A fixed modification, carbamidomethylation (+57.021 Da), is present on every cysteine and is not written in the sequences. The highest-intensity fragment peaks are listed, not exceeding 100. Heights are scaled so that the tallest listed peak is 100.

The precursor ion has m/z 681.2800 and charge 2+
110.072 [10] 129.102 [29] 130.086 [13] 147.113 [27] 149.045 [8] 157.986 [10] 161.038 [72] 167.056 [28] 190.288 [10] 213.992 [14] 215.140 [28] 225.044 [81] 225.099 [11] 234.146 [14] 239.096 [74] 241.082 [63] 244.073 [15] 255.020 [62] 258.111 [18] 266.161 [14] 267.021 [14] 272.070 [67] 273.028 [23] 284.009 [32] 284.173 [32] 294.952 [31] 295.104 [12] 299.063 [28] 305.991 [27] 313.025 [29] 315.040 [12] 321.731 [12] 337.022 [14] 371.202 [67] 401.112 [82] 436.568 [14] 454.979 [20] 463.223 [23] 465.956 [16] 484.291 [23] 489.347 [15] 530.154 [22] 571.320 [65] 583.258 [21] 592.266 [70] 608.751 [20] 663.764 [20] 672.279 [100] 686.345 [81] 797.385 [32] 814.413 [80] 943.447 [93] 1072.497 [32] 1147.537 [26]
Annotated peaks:
147.113,y1
284.173,y2
371.202,y3
484.291,y4
571.320,y5
686.345,y6
814.413,y7
943.447,y8
1072.497,y9
129.102,y1-H2O
130.086,y1-NH3
266.161,y2-H2O
797.385,y7-NH3
463.223,y8-H2O 2+
592.266,y10-NH3 2+
272.070,b2-NH3
401.112,b3-NH3
530.154,b4-NH3
672.279,precursor-NH3 2+
225.099,internal SH
258.111,internal QE
110.072,immonium H
Proposed peptides:
  CQEEQDSLSHK with an M+1 precursor	tentative
  CQ(deam)EEQDSLSHK	doubtful
  Q(deam)CEEQDSLSHK	doubtful
Taxon: Homo sapiens

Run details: Sample from Homo sapiens. The proteins underwent trypsin digestion. The technique used to fragment the peptides was HCD.